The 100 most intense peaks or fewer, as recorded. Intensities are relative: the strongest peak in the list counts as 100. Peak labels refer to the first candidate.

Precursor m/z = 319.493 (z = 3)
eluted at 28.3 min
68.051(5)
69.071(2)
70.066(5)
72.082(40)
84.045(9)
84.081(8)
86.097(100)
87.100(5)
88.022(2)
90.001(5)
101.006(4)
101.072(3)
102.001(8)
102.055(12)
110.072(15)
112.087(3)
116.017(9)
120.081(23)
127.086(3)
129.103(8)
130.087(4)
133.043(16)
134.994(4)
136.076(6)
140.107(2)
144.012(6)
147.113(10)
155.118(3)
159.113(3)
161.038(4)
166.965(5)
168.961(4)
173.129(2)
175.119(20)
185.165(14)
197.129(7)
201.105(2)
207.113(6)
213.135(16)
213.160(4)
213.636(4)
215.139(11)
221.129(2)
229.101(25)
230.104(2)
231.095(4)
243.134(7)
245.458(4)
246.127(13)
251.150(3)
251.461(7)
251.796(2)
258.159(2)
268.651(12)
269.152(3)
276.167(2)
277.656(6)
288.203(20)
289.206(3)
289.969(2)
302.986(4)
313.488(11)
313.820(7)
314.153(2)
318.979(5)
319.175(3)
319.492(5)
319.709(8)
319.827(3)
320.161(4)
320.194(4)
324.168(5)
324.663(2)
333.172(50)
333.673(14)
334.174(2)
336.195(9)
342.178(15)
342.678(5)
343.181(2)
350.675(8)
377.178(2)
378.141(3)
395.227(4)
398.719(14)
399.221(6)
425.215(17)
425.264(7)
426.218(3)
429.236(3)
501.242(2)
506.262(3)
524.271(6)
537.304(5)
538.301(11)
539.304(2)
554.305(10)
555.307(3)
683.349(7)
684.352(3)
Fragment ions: y_1 +R = 175.119; y_2 +L = 288.203; y_3 +H = 425.264; y_3(2+) = 213.135; y_4 +E = 554.305; y_4(2+) = 277.656; y_5 +E = 683.349; y_5(2+) = 342.178; y_6(2+) +L = 398.719; y_4-H2O(2+) = 268.651; y_5-H2O(2+) = 333.172; a_1 = 133.043; a_2 = 246.127; precursor-H2O(3+) = 313.488; precursor(3+) = 319.492; internal LE-CO = 215.139; internal LE = 243.134; internal HL = 251.150; E-H2O immonium = 84.045; L/I immonium = 86.097; E immonium = 102.055; H immonium = 110.072; R-NH3 immonium = 112.087; L/I immonium M+1 = 87.100; y_3(2+) M+1 = 213.636; y_4-H2O(2+) M+1 = 269.152; y_2 M+1 = 289.206; precursor-H2O(3+) M+1 = 313.820; precursor-H2O(3+) M+2 = 314.153; precursor(3+) M+1 = 319.827; y_5-H2O(2+) M+1 = 333.673; y_5-H2O(2+) M+2 = 334.174; y_5(2+) M+1 = 342.678; y_5(2+) M+2 = 343.181; y_6(2+) M+1 = 399.221; y_4 M+1 = 555.307; y_5 M+1 = 684.352
Proposed peptides: {"C(+57.02)LEEHLR": 0.99}
PTMs: carbamidomethylation on C1
Elemental formula: C39H65N13O13S
Intensity explained: 54%
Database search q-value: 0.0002

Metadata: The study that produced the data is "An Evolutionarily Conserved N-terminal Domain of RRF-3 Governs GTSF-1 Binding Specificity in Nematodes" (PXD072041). Species in the dataset: Caenorhabditis briggsae and Pristionchus pacificus. The sample: material: whole animals (gravid adults); genotype: wild type; treatment: IgG control (rabbit IgG); time: adult; extract: immunoprecipitation. The protease used was trypsin. The instrument in this experiment was Q Exactive Plus; ions were fragmented by HCD.